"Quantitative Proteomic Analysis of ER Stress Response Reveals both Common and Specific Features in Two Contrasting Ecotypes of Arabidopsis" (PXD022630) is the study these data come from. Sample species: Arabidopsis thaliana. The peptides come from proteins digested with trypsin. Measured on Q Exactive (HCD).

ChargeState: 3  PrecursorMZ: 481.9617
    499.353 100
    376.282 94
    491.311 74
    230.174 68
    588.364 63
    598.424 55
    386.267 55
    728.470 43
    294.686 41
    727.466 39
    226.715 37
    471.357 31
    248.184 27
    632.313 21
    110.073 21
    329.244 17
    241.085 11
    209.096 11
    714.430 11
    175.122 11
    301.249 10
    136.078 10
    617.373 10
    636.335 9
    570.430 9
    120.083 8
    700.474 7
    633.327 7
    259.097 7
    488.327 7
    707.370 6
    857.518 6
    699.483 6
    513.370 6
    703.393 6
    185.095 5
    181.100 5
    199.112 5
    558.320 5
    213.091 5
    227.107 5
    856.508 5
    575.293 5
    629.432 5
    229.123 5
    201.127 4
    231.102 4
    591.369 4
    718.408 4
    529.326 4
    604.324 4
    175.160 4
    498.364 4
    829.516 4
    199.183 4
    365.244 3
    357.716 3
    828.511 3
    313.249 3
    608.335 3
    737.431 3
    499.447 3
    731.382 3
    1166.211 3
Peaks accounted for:
- 185.10: internal-PD-CO
- 199.11: internal-EP-CO
- 201.13: internal-VE-CO
- 209.10: internal-EP-H2O
- 213.09: internal-PD
- 227.11: internal-EP
- 229.12: internal-VE
- 230.17: tag ion
- 231.10: internal-EE-CO
- 241.09: internal-EE-H2O
- 259.10: internal-EE
- 294.69: y3++
- 301.25: a1
- 329.24: b1
- 376.28: y1
- 386.27: b2
- 471.36: a3
- 491.31: y2
- 499.35: b3
- 558.32: y8++
- 570.43: a4
- 588.36: y3
- 598.42: b4
- 727.47: b5
- 828.51: a6
- 829.52: a6 iso1
- 856.51: b6
Peptide call: [+229.1629]-VGIVEEPDK[+229.1629] (secure, 99%)
Modifications: a TMT 6/10/11-plex tag on the N-terminus and a TMT 6/10/11-plex tag on K9; Monoisotopic mass: 1442.8386 Da; Precursor error: +17.0 ppm; Matched intensity: 69%; Backbone bonds with an ion: 8 of 8; Precursor neutral mass: 1442.863 Da